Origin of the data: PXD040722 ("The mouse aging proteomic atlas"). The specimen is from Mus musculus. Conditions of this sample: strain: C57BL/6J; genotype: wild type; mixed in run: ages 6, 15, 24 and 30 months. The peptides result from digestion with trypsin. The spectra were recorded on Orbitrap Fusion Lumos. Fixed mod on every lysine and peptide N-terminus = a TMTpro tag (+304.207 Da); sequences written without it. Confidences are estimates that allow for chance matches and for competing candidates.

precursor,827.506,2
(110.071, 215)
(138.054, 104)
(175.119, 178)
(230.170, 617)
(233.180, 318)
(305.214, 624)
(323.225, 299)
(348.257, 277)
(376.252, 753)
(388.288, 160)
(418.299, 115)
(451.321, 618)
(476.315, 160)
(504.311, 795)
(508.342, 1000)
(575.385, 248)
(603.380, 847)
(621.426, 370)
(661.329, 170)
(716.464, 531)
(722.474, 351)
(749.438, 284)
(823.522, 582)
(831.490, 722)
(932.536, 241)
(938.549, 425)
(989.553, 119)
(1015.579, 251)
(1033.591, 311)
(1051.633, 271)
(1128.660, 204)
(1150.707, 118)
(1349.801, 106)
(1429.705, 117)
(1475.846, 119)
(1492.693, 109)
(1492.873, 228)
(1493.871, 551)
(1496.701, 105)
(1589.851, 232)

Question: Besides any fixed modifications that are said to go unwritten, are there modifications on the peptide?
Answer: Modifications to report: none.

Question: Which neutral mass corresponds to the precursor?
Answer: 1652.997 Da = 2 × (m/z − 1.00728).

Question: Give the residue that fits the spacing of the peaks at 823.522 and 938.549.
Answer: Spacing 115.027 -> aspartate (D), residue mass 115.027.

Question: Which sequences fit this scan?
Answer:
1. AQVIDTTIGK (high, 99%)

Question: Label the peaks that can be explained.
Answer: 451.321 y1, 508.342 y2, 621.426 y3, 722.474 y4, 823.522 y5, 938.549 y6, 1051.633 y7, 1150.707 y8, 376.252 b1, 504.311 b2, 603.380 b3, 716.464 b4, 831.490 b5, 932.536 b6, 1033.591 b7, 1015.579 b7-H2O, 1128.660 b8-H2O, 348.257 a1, 476.315 a2, 575.385 a3, 305.214 intact tag

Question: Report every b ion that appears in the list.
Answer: b1, b2, b3, b4, b5, b6 and b7.